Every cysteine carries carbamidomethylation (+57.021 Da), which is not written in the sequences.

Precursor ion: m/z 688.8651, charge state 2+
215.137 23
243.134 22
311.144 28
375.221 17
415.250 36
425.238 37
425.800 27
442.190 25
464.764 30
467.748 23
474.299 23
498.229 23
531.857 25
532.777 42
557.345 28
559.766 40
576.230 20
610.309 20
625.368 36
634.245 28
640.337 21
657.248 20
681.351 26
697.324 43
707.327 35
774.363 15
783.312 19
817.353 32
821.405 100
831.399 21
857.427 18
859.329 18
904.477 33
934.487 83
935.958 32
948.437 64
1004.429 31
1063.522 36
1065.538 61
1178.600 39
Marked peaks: y(7) (821.405) | y(8) (934.487) | y(8)²⁺ (467.748) | y(9) (1063.522) | b(4)-H2O (425.238)
Top hit: SILELSEMIDVK
How sure: 0.45
Lower-ranked matches: SILELSEMLDVK, 0.45
Measured neutral mass: 1375.716 Da

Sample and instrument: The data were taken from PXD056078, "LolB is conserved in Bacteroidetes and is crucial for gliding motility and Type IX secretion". Source organism: Flavobacterium johnsoniae. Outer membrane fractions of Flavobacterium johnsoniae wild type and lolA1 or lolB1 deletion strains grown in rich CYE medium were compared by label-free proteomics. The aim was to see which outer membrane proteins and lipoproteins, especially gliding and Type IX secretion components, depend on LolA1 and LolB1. Protease used: trypsin. Instrument for these spectra: timsTOF Pro.